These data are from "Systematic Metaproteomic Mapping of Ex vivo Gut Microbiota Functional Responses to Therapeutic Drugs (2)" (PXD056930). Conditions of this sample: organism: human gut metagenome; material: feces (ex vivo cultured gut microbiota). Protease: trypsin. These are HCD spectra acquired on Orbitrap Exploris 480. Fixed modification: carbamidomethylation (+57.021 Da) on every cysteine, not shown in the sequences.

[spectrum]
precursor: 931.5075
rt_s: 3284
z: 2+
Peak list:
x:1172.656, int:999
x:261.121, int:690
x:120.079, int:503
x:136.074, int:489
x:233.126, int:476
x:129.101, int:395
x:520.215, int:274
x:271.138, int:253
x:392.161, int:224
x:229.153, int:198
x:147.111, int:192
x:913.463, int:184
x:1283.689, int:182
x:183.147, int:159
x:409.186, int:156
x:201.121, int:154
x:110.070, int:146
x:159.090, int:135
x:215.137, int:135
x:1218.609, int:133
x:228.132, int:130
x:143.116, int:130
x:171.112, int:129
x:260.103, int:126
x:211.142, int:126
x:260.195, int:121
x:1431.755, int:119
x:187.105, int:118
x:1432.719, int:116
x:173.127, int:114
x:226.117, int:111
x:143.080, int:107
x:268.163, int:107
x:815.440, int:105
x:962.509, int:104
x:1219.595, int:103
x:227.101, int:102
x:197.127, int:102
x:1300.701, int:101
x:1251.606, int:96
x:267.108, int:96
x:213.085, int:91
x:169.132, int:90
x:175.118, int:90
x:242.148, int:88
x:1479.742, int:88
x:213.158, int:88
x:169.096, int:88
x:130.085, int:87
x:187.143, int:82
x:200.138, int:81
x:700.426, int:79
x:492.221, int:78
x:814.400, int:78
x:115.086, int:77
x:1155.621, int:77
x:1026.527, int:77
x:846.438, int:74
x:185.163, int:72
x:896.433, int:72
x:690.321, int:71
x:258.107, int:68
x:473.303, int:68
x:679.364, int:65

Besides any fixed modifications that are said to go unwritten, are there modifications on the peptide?
Nope.

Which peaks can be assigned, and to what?
147.111: y1 +K
260.195: y2 +I
473.303: y4 +NV
700.426: y6 +NL
1172.656: y10
1300.701: y11 +Q
1431.755: y12 +M
846.438: y14^2 +PY
171.112: b2 +VA
268.163: b3 +P
690.321: b6 +YMQ
129.101: y1-H2O
130.085: y1-NH3
1155.621: y10-NH3
1283.689: y11-NH3
143.116: a2
392.161: internal PYM
520.215: internal PYMQ
120.079: imm. F
136.074: imm. Y

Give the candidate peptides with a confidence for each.
VAPYMQPLFDNLNVIK
Confidence in the match: 0.90
Runners-up: none

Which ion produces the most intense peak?
It is y10 at m/z 1172.656: the last 10 residues (PLFDNLNVIK), charge 1+.

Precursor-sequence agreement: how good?
The theoretical m/z is 931.4977, which gives an error of +10.6 ppm.

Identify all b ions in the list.
b2, b3 and b6.

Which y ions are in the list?
y1, y2, y4, y6, y10, y11, y12 and y14.